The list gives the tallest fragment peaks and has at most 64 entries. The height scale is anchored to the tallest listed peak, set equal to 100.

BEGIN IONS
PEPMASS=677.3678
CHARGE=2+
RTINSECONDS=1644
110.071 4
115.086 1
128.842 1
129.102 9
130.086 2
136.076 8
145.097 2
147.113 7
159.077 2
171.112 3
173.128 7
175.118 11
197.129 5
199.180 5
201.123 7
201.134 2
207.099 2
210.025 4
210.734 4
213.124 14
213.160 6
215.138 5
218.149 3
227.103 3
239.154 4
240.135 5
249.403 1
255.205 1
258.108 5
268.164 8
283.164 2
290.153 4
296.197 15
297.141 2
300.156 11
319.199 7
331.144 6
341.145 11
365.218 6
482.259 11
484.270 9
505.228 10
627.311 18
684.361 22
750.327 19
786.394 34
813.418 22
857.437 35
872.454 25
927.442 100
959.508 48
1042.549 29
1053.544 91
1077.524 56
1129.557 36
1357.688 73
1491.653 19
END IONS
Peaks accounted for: y1 +K (147.11), y2 +A (218.15), y3 +T (319.20), y4 +Y (482.26), y6 +TT (684.36), y8 +DQ (927.44), b2 +VT (201.12), y1-18 (129.10), y1-17 (130.09), b3-18 (296.20), a2 (173.13), immonium Y (136.08)
Sequence: VTLLDQTTYTAK
Probability: 99%
Mods: none
Molecular formula: C60H100N14O21
Calculated monoisotopic mass: 1352.7187 Da
Error: +1.7 ppm
Intensity explained: 23%
From protein: PDZ domain-containing protein (CHLRE_12g498500v5, A0A2K3D3G2)
Location: 189-200
Order taken from the database: V1-T2, D5-Q6

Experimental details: The sample is from Chlamydomonas reinhardtii. Recorded for this sample: material: cells, membrane-enriched pellet; treatment: UV-B; time: 16 h; medium: High Salt Medium. Digestion was done with trypsin. Source instrument: Q Exactive HF.